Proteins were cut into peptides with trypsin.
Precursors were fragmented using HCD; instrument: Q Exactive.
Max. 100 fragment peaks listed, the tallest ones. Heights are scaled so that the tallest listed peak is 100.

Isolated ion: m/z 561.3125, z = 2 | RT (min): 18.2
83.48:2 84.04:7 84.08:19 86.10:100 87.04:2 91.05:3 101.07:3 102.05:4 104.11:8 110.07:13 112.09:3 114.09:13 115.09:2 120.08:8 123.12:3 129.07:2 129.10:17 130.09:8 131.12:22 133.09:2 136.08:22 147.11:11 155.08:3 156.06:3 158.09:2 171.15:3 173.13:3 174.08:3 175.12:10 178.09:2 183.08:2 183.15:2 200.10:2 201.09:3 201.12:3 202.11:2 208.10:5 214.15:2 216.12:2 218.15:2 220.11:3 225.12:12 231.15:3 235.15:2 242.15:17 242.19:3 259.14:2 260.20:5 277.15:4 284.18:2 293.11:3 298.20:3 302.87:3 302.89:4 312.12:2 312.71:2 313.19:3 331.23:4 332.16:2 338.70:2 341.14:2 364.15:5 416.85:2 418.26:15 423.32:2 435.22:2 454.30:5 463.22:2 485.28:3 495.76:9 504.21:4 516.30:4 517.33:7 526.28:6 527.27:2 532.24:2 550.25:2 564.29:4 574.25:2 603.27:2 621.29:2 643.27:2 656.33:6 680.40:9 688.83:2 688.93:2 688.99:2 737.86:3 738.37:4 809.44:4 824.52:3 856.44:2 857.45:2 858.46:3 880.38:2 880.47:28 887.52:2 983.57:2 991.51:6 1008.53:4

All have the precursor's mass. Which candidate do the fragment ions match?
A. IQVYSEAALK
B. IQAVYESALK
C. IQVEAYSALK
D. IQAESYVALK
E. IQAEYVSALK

E

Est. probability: 99%
Fragment assignments: imm(E-18) = 84.04; imm(K-17) = 84.08; imm(L/I) = 86.10; imm(Q) = 101.07; imm(E) = 102.05; y1-18 = 129.10; y1-17 = 130.09; imm(Y) = 136.08; y1 = 147.11; AE-18 internal = 183.08; QA internal = 200.10; AE internal = 201.09; a2 = 214.15; b2-17 = 225.12; b2 = 242.15; y2-18 = 242.19; y2 = 260.20; EY internal = 293.11; b3 = 313.19; y3 = 331.23; AEY internal = 364.15; y4 = 418.26; AEYV internal = 463.22; y9-18(2+) = 495.76; y5 = 517.33; y6 = 680.40; y7 = 809.44; y8 = 880.47; y9-17 = 991.51; y9 = 1008.53